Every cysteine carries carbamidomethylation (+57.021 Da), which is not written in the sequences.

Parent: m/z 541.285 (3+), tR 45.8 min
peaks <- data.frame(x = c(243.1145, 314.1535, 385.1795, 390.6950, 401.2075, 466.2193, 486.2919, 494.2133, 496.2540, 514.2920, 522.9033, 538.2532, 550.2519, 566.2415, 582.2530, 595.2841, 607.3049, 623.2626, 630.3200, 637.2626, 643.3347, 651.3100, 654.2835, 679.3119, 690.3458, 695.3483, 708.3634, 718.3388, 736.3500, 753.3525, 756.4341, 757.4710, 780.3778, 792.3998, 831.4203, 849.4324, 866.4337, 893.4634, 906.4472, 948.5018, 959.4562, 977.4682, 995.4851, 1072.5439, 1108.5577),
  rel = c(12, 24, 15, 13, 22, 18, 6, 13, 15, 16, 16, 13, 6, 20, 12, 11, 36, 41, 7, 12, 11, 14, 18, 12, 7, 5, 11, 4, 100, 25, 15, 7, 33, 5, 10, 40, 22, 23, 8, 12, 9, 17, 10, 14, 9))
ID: ITGEILEIVAGANAQV and an aluminium ion in place of three protons (+23.958 Da), position not fixed by the fragments
Chance of being right: 40%
Measured neutral mass: 1620.833 Da
Fragment ions: 401.21 b4, 514.29 b5, 630.32 y7, 780.38 b7, 893.46 b8, 977.47 y10-H2O, 995.49 y10, 1108.56 y11

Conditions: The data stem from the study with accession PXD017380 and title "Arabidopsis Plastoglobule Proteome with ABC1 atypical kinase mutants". The analysed material came from Arabidopsis thaliana. Protein cleavage by trypsin. MS/MS acquired on Q Exactive.